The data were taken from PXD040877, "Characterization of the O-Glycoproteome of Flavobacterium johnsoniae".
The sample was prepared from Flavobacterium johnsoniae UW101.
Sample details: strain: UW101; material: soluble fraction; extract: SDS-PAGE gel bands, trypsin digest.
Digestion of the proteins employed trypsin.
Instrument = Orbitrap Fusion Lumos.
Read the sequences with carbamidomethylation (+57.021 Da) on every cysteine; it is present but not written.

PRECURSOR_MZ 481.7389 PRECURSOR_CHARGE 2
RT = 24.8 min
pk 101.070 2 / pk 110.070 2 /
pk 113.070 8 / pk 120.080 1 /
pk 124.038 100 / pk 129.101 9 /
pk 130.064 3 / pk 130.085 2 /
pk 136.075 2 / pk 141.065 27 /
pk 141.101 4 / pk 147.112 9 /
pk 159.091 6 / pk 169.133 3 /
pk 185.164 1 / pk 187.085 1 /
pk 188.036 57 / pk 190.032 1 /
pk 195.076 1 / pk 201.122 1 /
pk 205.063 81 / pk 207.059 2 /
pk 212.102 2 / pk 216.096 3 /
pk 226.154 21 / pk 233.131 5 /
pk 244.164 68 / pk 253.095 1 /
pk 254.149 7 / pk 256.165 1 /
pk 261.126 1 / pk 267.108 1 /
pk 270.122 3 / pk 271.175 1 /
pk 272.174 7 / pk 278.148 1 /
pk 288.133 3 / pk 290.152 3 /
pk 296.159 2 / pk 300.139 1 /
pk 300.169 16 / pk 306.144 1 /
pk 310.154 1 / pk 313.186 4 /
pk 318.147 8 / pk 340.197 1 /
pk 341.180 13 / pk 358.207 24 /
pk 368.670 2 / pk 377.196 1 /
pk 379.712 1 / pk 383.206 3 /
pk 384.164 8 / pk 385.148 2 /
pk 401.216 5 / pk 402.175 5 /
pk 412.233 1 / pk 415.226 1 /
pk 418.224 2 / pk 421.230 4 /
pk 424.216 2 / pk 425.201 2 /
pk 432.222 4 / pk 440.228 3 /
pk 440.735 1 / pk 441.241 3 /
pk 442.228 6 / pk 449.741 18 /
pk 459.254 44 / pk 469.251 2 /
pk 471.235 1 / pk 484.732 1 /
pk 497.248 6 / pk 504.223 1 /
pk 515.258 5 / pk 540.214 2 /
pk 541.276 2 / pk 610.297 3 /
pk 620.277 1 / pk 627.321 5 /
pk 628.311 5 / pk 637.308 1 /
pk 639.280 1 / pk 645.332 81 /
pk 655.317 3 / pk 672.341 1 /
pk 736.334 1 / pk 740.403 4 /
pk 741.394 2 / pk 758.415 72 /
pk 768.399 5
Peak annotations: y1-H2O at 129.101; y1-NH3 at 130.085; b2-CH4SO at 141.065; y1 at 147.112; Imm-W at 159.091; b2 at 205.063; NP internal at 212.102; TN internal at 216.096; y2-H2O at 226.154; M[Oxidation]I-CO internal at 233.131; y2 at 244.164; b3-CH4SO at 254.149; M[Oxidation]I internal at 261.126; WT-H2O internal at 270.122; IW-CO internal at 272.174; WT internal at 288.133; a3 at 290.152; b3-H2O at 300.139; IW internal at 300.169; b3 at 318.147; y3-H2O at 340.197; y3-NH3 at 341.180; y3 at 358.207; y6^2 at 379.712; IWT-H2O internal at 383.206; WTN-H2O internal at 384.164; IWT internal at 401.216; WTN internal at 402.175; b4-CH4SO at 440.228; y4-H2O at 441.241; y4-NH3 at 442.228; precursor-CH4SO^2 at 449.741; y4 at 459.254; b4 at 504.223; IWTN internal at 515.258; b5-CH4SO at 541.276; y5-H2O at 627.321; y5-NH3 at 628.311; y5 at 645.332; b6-CH4SO at 655.317; y6-H2O at 740.403; y6-NH3 at 741.394; y6 at 758.415
Shortlist: {"GM[Oxidation]IWTNPK": "almost certain"}
Modified residues: oxidation on M2
Error: -6.1 ppm
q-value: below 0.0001
From protein: Peptidase families S8 and S53, subtilisin, kexin, sedolisin (Fjoh_1190, A5FKP7)
Order not fixed by the main ion series: G1-M2